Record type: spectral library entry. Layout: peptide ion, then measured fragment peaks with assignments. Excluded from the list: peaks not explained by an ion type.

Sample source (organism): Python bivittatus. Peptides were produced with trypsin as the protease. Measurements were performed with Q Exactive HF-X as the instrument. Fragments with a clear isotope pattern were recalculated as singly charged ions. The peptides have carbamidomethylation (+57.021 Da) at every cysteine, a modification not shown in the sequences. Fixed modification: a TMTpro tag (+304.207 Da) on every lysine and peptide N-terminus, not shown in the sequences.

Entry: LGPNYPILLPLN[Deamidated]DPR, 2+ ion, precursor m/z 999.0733
(112.0870; 2) <imm(R-NH3)>
(136.0756; 4) <imm(Y)>
(158.0922; 2) <y1-NH3>
(175.1190; 13) <y1>
(183.1490; 2) <internal PI-CO>
(211.1440; 2) <internal PI>
(254.1611; 3) <y2-H2O>
(255.1451; 6) <y2-NH3>
(272.1718; 100) <y2>
(305.2142; 12) <intact tag>
(387.1998; 1) <y3>
(390.3039; 7) <a1>
(418.2985; 16) <b1>
(441.1985; 1) <internal PLN[Deamidated]D>
(475.3195; 6) <b2>
(686.4158; 6) <b4>
(712.3624; 5) <y6>
(821.4841; 7) <a5>
(849.4791; 14) <b5>
(1059.6180; 5) <b7>
(1148.6714; 6) <y10>
(1172.7008; 9) <b8>
(1285.7827; 8) <b9>
(1579.8500; 7) <y14>
(1725.9753; 5) <b13>
(1997.1379; 20) <precursor>
Probability: 90%

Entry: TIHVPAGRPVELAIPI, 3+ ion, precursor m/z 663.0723
(110.0717; 45) <imm(H)>
(112.0872; 2) <imm(R-NH3)>
(211.1442; 2) <y2-H2O>
(229.1548; 100) <y2>
(305.2143; 10) <intact tag>
(342.2387; 2) <y3>
(378.2404; 3) <b4 2+>
(382.2194; 2) <internal PAGR>
(406.2622; 10) <b1>
(491.3510; 2) <a2>
(501.3362; 2) <b2-H2O>
(519.3464; 30) <b2>
(568.8474; 3) <b8 2+>
(628.4092; 4) <a3>
(656.4053; 45) <b3>
(727.4778; 3) <a4>
(755.4746; 12) <b4>
(1232.7365; 18) <y12>
(1444.8251; 5) <b11-NH3>
(1461.8497; 21) <b11>
(1546.9409; 5) <a12>
(1574.9349; 46) <b12>
(1617.9758; 20) <a13>
(1645.9711; 82) <b13>
(1731.0594; 11) <a14>
(1759.0546; 10) <b14>
Probability: 99%